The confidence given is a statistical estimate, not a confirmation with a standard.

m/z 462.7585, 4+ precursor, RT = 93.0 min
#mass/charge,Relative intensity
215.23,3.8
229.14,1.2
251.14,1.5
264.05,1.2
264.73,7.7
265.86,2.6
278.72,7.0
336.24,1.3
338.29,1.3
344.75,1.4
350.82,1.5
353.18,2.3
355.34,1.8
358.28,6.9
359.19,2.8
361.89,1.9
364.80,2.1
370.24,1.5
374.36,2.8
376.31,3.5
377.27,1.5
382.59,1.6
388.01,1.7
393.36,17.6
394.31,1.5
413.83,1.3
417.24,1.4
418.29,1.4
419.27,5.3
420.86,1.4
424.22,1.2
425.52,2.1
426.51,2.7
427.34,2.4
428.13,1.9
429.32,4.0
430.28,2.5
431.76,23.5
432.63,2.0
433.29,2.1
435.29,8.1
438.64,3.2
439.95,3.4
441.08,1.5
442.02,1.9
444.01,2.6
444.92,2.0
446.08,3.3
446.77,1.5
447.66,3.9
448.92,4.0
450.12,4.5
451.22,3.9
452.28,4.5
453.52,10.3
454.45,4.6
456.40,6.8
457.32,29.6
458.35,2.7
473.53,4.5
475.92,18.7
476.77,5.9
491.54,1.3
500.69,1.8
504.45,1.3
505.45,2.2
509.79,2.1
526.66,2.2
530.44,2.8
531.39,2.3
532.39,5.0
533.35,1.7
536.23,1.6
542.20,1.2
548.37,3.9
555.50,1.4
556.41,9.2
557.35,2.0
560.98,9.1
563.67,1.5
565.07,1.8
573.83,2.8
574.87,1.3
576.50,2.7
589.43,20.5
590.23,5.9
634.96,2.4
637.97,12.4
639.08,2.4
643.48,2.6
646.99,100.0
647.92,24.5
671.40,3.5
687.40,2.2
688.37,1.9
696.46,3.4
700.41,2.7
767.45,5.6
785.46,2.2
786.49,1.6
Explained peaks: {"y12++": 646.99, "b2+": 457.32, "y12+++": 431.76, "y11++": 589.43, "y8++": 475.92, "y11+++ or b6++": 393.36, "y12-H2O++": 637.97, "b3+": 556.41, "y10++": 560.98, "b1+": 358.28, "b4+": 671.40, "b2+ isotope": 458.35, "b6+": 785.46, "b3+ isotope": 557.35}
Shortlist:
  [TMT6plex]-QVVDGGIIHHISGMR, 0.99
Mods: a TMT 6/10/11-plex tag on the N-terminus; Theoretical neutral mass: 1847.0039 Da; Mass error: +0.5 ppm; Backbone bonds with an ion: 7 of 14; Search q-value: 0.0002; Protein's organism: Homo sapiens; Neutral mass: 1847.005 Da; Stretches of unproven order: I8-R15

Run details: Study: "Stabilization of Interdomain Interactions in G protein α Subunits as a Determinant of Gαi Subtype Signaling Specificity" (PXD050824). Material from Homo sapiens was analysed. Proteins were subjected to digestion with trypsin. Fragment spectra were generated by CID and measured on Orbitrap Fusion. Fragment m/z values are accurate only to about 0.5.